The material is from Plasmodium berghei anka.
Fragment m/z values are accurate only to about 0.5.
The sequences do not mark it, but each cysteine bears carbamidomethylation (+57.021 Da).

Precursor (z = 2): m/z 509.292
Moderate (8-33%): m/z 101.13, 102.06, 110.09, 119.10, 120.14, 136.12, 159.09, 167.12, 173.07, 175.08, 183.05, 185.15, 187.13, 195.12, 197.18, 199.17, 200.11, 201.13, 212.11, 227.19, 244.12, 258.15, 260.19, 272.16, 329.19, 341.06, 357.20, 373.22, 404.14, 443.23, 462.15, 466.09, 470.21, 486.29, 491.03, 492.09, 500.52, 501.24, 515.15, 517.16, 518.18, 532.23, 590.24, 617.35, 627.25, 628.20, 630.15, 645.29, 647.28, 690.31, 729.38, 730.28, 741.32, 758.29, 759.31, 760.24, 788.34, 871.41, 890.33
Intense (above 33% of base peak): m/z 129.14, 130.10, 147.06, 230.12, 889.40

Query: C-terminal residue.
Lysine (K)

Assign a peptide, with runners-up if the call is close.
KCNELLIK
Confidence: 0.99
Not ruled out: none found

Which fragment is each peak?
101.13 → a1
129.14 → y1-H2O
147.06 → y1
260.19 → y2
373.22 → y3
486.29 → y4
500.52 → precursor-H2O 2+
515.15 → b4-NH3
532.23 → b4
627.25 → b5-H2O
628.20 → b5-NH3
645.29 → b5
729.38 → y6
741.32 → b6-NH3
758.29 → b6
759.31 → b6 13C
871.41 → b7
889.40 → y7
890.33 → y7 13C

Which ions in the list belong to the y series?
y1, y2, y3, y4, y6 and y7.

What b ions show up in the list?
b4, b5, b6 and b7.

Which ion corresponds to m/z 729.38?
The annotation at m/z 729.38 is y6, which stands for the last 6 residues (NELLIK), charge 1+.